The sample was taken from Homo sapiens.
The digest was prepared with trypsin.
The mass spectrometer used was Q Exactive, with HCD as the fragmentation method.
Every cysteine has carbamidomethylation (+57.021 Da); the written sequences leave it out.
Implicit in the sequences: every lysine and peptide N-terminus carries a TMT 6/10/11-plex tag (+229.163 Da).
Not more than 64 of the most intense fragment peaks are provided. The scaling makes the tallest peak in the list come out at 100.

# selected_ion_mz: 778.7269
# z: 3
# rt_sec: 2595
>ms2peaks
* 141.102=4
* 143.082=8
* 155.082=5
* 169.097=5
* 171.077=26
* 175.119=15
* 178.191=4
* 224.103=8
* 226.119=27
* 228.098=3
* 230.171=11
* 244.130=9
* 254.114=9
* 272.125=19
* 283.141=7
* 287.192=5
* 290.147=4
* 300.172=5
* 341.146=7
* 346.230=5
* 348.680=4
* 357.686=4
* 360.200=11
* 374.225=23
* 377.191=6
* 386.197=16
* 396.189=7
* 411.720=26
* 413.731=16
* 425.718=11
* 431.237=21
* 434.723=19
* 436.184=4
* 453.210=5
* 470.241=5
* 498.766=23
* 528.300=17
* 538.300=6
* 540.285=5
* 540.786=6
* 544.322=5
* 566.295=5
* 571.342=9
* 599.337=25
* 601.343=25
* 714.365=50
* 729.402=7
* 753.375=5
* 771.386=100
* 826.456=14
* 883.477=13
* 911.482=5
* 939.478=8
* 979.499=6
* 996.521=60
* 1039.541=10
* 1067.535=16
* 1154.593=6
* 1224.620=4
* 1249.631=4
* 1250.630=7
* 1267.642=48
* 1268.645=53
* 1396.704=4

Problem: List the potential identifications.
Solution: GSPGADGPAGAP(ox)GTP(ox)GPQGIAGQR, 90%

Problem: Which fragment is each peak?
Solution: 771.386 b7; 996.521 y10; 1268.645 y13 isotope; 714.365 b6; 1267.642 y13; 226.119 int. PQ; 171.077 int. P(ox)G; 601.343 y6; 599.337 b5; 498.766 y10++; 374.225 b2; 431.237 y4; 272.125 int. P(ox)GT; 528.300 b4; 413.731 y8++; 1067.535 b11; 175.119 y1; 826.456 y8; 883.477 y9; 360.200 y3; 230.171 intact tag; 1039.541 a11; 254.114 int. P(ox)GT-H2O; 571.342 a5; 939.478 b9; 143.082 int. P(ox)G-CO; 396.189 int. P(ox)GPQ; 341.146 int. PGAD; 283.141 int. GPQ; 729.402 y7; 979.499 y10-NH3; 540.786 y11-H2O++ isotope; 1154.593 y12; 346.230 a2; 566.295 int. P(ox)GPQGI; 911.482 a9; 753.375 b7-H2O; 169.097 int. PA; 155.082 int. PG; 544.322 y5; 287.192 b1; 540.285 y11-H2O++; 453.210 int. P(ox)GPQG; 141.102 int. PA-CO; 1249.631 y13-H2O

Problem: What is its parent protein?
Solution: Collagen alpha-1(I) chain (COL1A1, P02452), residues 935 to 958.

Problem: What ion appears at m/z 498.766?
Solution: Ion: y10++. m/z: 498.766. Corresponds to the last 10 residues (PGPQGIAGQR), charge 2+.

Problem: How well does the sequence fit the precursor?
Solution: Taking 778.7260 as the calculated m/z, the error equals +1.1 ppm.